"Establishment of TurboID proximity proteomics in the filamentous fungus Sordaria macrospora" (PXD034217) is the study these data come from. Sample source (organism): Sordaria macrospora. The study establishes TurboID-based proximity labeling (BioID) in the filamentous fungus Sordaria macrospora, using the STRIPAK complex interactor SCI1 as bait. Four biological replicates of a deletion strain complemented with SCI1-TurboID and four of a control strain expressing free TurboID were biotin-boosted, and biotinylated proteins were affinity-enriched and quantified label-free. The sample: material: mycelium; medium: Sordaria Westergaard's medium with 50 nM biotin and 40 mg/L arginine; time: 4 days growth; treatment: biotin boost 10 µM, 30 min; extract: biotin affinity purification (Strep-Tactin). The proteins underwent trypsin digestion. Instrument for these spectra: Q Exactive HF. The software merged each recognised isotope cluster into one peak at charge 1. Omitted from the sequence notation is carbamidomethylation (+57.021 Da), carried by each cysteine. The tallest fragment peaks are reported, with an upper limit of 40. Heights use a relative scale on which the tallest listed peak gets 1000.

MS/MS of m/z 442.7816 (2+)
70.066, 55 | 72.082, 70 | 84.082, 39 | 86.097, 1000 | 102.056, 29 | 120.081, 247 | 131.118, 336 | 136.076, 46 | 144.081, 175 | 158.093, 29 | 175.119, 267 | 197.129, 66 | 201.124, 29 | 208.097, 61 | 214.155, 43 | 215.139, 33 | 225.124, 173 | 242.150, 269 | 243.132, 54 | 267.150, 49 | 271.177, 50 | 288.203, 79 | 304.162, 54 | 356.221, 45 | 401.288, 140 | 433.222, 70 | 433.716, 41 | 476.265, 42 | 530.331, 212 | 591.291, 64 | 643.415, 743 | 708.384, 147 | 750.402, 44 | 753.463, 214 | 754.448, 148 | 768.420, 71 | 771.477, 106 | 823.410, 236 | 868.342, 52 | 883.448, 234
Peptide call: LQLELIR (confidence 99%)
Modified residues: none; Monoisotopic mass: 883.5491 Da; Precursor mass error: -0.5 ppm; Matched intensity: 60%; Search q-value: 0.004; Protein: Uncharacterized protein (SMACR_00479, A0A8S8ZZG3); Protein positions: 287-293; Organism: Sordaria macrospora
Fragment ions: immonium L/I (86.097), y5 (643.415), b2 (242.150), y1 (175.119), y6-H2O (753.463), y4 (530.331), b2-NH3 (225.124), y6-NH3 (754.448), y3 (401.288), y6 (771.477), y2 (288.203), y2-NH3 (271.177), LEL internal (356.221), a2 (214.155), y1-NH3 (158.093), immonium E (102.056)